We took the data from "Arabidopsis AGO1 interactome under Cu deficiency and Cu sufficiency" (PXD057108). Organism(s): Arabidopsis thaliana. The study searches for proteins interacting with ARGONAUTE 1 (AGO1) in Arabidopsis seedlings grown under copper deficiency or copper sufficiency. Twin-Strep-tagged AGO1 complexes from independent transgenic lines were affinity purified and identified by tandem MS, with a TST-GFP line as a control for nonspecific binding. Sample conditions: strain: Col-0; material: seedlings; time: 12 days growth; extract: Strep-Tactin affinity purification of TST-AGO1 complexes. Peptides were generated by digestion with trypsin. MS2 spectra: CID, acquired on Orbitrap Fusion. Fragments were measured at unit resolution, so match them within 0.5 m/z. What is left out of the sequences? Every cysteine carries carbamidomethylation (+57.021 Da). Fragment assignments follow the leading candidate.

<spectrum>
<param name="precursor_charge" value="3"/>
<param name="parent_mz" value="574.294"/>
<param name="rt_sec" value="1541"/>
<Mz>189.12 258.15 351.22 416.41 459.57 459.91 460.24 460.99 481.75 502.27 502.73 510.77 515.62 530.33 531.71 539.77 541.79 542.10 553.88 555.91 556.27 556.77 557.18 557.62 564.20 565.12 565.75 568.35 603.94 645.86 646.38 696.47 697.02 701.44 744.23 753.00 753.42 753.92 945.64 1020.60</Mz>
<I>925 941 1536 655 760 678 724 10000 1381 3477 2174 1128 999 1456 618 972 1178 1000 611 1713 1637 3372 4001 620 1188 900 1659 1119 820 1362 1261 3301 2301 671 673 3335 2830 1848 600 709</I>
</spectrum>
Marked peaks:
416.41  y3 +KLR
258.15  y4^2+ +V
701.44  y6 +AD
351.22  y6^2+
945.64  y8 +ED
541.79  y9^2+ +H
645.86  y11^2+ +HA
696.47  y12^2+ +T
753.00  y13^2+ +L
1020.60  b9
510.77  b9^2+
603.94  b11^2+ +AD
189.12  a2
Top hit: SELTHAHEDADVKLR
Probability correct: 99%
Modifications: none
Matched intensity: 26%
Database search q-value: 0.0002
Observed mass: 1719.860 Da
Stretches of unproven order: S1-E2, H5-A6, E8-D9, A10-D11, K13-R15